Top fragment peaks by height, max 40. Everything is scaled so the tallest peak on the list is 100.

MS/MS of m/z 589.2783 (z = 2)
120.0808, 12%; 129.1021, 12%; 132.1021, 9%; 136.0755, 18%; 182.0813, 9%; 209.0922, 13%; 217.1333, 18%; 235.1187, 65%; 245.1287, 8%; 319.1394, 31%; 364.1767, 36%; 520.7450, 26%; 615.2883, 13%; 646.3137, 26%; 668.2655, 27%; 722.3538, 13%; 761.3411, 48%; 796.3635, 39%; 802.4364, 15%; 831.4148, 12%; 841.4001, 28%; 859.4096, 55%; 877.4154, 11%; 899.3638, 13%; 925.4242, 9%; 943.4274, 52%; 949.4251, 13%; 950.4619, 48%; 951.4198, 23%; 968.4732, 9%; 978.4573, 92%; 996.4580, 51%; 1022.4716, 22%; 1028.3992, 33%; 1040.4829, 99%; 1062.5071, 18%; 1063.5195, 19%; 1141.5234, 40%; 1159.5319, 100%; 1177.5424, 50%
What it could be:
1. HPFKFSDHY (99%)
Molecular formula: C57H72N14O14
Calculated mass: 1176.5352 Da
Share of listed intensity explained: 63%
Backbone bonds with an ion: 6 of 8
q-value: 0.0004
From protein: Nuclear receptor coactivator 7 (NCOA7, Q8NI08)
Organism: Homo sapiens
Peaks accounted for: {"120.0808": "imm(F)", "136.0755": "imm(Y)", "182.0813": "y1+", "217.1333": "int(PF-CO)", "235.1187": "b2+", "245.1287": "int(PF)", "319.1394": "y2+", "364.1767": "b3-H2O+", "520.7450": "y8++", "668.2655": "y5+", "722.3538": "int(PFKFSD)", "796.3635": "y6+", "831.4148": "a7+", "841.4001": "b7-H2O+", "859.4096": "b7+", "925.4242": "y7-H2O+", "943.4274": "y7+", "968.4732": "a8+", "978.4573": "b8-H2O+", "996.4580": "b8+", "1022.4716": "y8-H2O+", "1040.4829": "y8+", "1177.5424": "parent+"}

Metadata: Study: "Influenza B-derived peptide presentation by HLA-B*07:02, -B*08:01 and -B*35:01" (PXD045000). Sample source (organism): Homo sapiens. The sample: strain: C1R.B*35:01; material: B-lymphoblastoid cells; genotype: transfected with HLA-B*35:01; treatment: uninfected; extract: HLA class I peptides immunopurified with W6/32 antibody; fraction: pool 6. A protease was not used on the sample before the peptides were measured. Acquisition was done on Q Exactive.